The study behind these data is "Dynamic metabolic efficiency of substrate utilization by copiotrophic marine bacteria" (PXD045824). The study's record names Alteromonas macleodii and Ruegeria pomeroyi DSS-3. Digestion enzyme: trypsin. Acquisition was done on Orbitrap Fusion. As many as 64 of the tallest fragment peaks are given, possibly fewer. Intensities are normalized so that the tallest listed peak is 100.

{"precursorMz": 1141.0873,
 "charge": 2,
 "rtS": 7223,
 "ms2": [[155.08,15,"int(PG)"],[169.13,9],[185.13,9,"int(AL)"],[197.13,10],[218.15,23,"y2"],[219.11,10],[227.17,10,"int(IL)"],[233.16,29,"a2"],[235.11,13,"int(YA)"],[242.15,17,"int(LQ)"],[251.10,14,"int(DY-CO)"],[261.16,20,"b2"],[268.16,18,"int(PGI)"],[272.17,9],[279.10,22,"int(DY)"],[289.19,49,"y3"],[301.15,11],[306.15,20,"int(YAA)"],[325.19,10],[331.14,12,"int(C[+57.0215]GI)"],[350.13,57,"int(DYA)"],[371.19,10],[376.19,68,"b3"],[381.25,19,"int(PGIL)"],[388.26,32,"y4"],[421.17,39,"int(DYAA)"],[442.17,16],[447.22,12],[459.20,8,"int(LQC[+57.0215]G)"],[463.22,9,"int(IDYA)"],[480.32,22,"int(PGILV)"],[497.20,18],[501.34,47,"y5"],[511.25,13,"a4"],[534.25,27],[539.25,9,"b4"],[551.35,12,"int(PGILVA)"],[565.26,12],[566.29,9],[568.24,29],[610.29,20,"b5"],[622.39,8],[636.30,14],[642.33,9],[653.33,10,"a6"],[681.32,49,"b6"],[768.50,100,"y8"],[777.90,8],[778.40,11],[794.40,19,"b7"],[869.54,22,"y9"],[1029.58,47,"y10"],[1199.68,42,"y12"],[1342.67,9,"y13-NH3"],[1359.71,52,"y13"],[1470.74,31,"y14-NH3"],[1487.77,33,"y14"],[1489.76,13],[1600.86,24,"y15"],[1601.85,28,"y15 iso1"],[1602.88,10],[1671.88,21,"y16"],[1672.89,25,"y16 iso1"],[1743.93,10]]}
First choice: FIDYAALQC[+57.0215]GIC[+57.0215]TPGILVAAK
Posterior probability: 99%
Modified residues: carbamidomethylation on C9 and carbamidomethylation on C12
Molecular formula: C103H165N25O29S2
Theoretical neutral mass: 2280.1646 Da
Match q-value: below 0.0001
Protein match: Xanthine dehydrogenase family protein, small subunit (SPOA0413, Q5LKG8)
Precursor neutral mass: 2280.160 Da
Stretches of unproven order: F1-I2, G10-I11, P14-I16, A20-K21